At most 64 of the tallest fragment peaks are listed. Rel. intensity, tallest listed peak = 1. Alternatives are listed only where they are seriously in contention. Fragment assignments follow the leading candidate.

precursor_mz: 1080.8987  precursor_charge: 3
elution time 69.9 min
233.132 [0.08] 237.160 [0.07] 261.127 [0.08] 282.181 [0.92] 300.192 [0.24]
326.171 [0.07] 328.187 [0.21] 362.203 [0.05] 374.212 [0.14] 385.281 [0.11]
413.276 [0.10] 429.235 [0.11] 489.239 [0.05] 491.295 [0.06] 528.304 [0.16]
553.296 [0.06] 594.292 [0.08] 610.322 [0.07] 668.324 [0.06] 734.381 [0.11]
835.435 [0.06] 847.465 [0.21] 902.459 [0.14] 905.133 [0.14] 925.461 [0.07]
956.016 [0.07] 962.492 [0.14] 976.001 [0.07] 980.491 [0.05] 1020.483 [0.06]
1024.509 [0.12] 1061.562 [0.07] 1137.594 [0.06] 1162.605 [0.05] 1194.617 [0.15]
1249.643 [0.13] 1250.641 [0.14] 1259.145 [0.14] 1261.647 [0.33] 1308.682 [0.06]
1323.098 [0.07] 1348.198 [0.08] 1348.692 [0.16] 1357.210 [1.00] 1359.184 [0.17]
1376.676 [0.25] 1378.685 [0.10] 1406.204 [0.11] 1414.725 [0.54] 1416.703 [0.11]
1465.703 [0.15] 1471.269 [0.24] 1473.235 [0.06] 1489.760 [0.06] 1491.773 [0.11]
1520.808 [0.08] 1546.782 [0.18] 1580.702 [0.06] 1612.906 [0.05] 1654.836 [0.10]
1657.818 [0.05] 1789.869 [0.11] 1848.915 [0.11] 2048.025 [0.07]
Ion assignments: 491.295 = y(4), 734.381 = y(6), 847.465 = y(7), 962.492 = y(8), 1061.562 = y(9), 1162.605 = y(10), 1249.643 = y(11), 1378.685 = y(12), 1491.773 = y(13), 1654.836 = y(14), 1848.915 = y(16), 2048.025 = y(18), 1024.509 = y(18) 2+, 1137.594 = y(20) 2+, 1194.617 = y(21) 2+, 1259.145 = y(22) 2+, 1308.682 = y(23) 2+, 1357.210 = y(24) 2+, 1414.725 = y(25) 2+, 1471.269 = y(26) 2+, 300.192 = b(3), 413.276 = b(4), 528.304 = b(5), 1348.198 = y(24)-H2O 2+, 1348.692 = y(24)-NH3 2+, 1406.204 = y(25)-NH3 2+, 282.181 = b(3)-H2O, 385.281 = a(4), 326.171 = internal IDP, 328.187 = internal VID, 429.235 = internal TVID, 553.296 = internal PVENL, 1250.641 = y(11) isotope
Candidate: VTVIDPVENLLAQGHYLESTVDINESTKR, 0.99
PTMs: none
Share of listed intensity explained: 66%
Bonds covered: 19 of 28
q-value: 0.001
Protein's organism: Photorhabdus laumondii
Observed mass: 3239.674 Da

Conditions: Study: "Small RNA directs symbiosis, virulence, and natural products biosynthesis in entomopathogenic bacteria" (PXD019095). The biological material was derived from Photorhabdus laumondii. The protein sample was treated with trypsin for digestion. Tandem mass spectra were obtained on Q Exactive.